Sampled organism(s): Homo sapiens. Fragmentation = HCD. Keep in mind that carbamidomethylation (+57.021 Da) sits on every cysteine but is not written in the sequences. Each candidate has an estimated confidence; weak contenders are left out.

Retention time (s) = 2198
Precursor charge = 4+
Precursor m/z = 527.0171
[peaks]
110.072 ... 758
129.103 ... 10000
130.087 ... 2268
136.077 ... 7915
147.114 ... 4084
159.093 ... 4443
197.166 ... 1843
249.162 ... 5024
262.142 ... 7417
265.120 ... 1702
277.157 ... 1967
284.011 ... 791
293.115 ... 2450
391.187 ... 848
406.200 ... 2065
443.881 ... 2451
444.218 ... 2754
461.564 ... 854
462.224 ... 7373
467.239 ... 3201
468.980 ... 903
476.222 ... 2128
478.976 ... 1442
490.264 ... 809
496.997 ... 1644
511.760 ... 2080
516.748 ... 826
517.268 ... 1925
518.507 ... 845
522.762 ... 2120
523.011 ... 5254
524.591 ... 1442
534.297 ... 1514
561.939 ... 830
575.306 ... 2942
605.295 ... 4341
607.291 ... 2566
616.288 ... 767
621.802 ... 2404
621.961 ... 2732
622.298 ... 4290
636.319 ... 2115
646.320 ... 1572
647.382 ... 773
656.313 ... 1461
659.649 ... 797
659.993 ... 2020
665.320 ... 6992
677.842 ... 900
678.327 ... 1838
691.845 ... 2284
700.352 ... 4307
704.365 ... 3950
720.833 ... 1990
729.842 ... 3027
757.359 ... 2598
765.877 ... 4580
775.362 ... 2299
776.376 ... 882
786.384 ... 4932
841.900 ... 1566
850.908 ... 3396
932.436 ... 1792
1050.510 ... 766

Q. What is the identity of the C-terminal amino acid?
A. Lysine (K)

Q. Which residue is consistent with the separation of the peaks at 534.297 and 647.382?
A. The peaks are 113.085 apart, matching leucine or isoleucine (L/I) with residue mass 113.084.

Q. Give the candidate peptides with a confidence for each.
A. KLYELESHRDQMIAEDK (very strong, 99%)

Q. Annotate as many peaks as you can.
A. 147.114: y1 | 262.142: y2 | 391.187: y3 | 462.224: y4 | 575.306: y5 | 621.802: y10^2 | 665.320: y11^2 | 443.881: y11^3 | 729.842: y12^2 | 786.384: y13^2 | 524.591: y13^3 | 850.908: y14^2 | 932.436: y15^2 | 621.961: y15^3 | 659.649: y16^3 | 534.297: b4 | 647.382: b5 | 636.319: b10^2 | 700.352: b11^2 | 467.239: b11^3 | 765.877: b12^2 | 129.103: y1-18 | 130.087: y1-17 | 444.218: y4-18 | 656.313: y11-18^2 | 720.833: y12-18^2 | 841.900: y14-18^2 | 517.268: b4-17 | 691.845: b11-17^2 | 757.359: b12-17^2 | 522.762: prec-17^4 | 249.162: internal LY-28 | 265.120: internal YE-28 | 277.157: internal LY | 293.115: internal YE | 406.200: internal LYE | 110.072: Imm-H | 136.077: Imm-Y | 622.298: y15^3 isotope

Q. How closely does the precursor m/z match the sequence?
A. We calculate m/z 527.0138, so the error is +6.4 ppm.

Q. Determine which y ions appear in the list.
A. y1, y2, y3, y4, y5, y10, y11, y12, y13, y14, y15 and y16.

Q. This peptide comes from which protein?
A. Intraflagellar transport protein 74 homolog (IFT74, Q96LB3), residues 280 to 296.